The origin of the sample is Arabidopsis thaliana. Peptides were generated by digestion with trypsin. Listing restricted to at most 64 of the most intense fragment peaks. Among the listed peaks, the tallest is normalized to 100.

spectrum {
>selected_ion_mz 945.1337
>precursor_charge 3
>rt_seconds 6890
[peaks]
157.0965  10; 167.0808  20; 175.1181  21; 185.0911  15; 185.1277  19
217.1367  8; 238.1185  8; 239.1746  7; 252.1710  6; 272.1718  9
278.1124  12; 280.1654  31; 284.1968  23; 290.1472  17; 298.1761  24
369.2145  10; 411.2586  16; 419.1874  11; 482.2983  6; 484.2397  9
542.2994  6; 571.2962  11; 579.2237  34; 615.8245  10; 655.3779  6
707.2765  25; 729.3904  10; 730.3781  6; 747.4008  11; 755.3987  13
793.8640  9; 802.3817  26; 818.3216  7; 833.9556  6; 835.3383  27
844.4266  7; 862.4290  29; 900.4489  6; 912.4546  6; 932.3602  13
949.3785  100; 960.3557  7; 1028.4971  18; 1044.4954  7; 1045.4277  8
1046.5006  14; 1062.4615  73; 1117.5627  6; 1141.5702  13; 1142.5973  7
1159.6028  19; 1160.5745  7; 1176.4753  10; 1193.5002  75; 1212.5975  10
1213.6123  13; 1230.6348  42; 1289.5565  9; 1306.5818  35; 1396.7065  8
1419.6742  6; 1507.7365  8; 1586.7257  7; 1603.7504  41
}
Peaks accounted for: y1 +R 175.1181, y2 +D 290.1472, y3 +E 419.1874, y4 +C(cam) 579.2237, y5 +Q 707.2765, y6 +Q 835.3383, y7 +N 949.3785, y8 +L 1062.4615, y9 +M 1193.5002, y10 +L 1306.5818, y11 +L 1419.6742, y13 +PS 1603.7504, y13 2+ 802.3817, b2 +LA 185.1277, b3 +V 284.1968, b7 747.4008, b8 +D 862.4290, b10 +PS 1046.5006, b11 +L 1159.6028, b12 +A 1230.6348, y7-NH3 932.3602, y8-NH3 1045.4277, y9-NH3 1176.4753, y10-NH3 1289.5565, y13-NH3 1586.7257, y13-NH3 2+ 793.8640, b7-H2O 729.3904, b7-NH3 730.3781, b8-H2O 844.4266, b10-H2O 1028.4971, b12-NH3 1213.6123, b14-H2O 1396.7065, int(PS-CO) 157.0965, int(PS-H2O) 167.0808, int(PS) 185.0911, int(YN) 278.1124, int(PSL-H2O) 280.1654, int(PSL) 298.1761, int(PSLA) 369.2145, int(PSLL) 411.2586, int(PSLLM) 542.2994
Peptide call: LAVYNSVDPSLAPSLLMLNQQC(cam)EDR
Reliability: high, 99%
Mods: carbamidomethylation on C22
Monoisotopic mass: 2832.3786 Da
Precursor error: +0.2 ppm
Intensity explained: 83%
Residues the ladder does not order: L1-A2, Y4-V7, P9-S10, P13-S14